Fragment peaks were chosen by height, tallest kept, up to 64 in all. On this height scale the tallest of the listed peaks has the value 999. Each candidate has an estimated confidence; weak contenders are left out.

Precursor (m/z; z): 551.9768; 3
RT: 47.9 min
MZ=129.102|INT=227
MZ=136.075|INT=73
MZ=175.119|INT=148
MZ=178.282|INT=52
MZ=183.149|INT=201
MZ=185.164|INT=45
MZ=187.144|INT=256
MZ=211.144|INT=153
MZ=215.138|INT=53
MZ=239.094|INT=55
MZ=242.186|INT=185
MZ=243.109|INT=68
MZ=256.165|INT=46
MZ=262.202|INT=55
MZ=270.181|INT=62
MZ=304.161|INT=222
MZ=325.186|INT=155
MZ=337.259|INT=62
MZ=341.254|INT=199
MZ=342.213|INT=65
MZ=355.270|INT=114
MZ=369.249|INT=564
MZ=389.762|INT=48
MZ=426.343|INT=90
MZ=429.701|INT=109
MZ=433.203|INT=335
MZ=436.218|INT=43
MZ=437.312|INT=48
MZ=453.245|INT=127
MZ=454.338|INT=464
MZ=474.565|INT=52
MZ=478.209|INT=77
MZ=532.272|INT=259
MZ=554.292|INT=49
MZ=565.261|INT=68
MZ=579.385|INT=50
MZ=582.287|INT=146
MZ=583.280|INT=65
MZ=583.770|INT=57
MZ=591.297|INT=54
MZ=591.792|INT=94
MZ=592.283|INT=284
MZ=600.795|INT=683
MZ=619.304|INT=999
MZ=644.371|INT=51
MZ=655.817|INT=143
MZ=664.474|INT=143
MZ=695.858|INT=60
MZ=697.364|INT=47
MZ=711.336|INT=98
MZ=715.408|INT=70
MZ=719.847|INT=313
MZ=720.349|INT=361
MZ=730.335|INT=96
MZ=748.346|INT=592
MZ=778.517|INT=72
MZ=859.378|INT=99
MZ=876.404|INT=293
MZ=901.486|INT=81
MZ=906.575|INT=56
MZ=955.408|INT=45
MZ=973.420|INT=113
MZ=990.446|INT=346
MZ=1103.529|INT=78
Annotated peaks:
175.12  y1
304.16  y2
433.20  y3
532.27  y4
619.30  y5
748.35  y6
876.40  y7
990.45  y8
1103.53  y9
600.80  y10++
242.19  b2
355.27  b3
454.34  b4
664.47  b6
778.52  b7
389.76  b7++
906.58  b8
730.34  y6-H2O
859.38  y7-NH3
429.70  y7-H2O++
973.42  y8-NH3
591.79  y10-H2O++
592.28  y10-NH3++
337.26  b3-H2O
437.31  b4-NH3
426.34  a4
183.15  int. PL-CO
211.14  int. PL
243.11  int. NQ
325.19  int. PLN
341.25  int. KLV
453.25  int. PLNQ
582.29  int. PLNQE
Peptide call: LKLVPLNQESVEER (near certain)
Precursor error: -0.7 ppm
Matched intensity: 68%
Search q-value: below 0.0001
Protein match: Nuclear pore complex protein Nup93 (NUP93, Q8N1F7)
Residues: 717-730
Taxon: Homo sapiens
Order not shown by the fragments: L1-K2

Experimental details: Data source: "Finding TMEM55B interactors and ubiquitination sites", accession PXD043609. Sample source (organism): Homo sapiens. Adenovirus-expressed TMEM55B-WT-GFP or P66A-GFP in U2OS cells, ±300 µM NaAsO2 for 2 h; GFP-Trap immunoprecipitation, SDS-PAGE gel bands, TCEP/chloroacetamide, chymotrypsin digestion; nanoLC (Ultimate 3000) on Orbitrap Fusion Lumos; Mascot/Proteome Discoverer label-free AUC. The sample: strain: U2OS; material: cells; genotype: overexpression of TMEM55B-GFP; extract: GFP immunoprecipitation, gel bands. Instrument used: Orbitrap Fusion Lumos. Fragmentation used: HCD.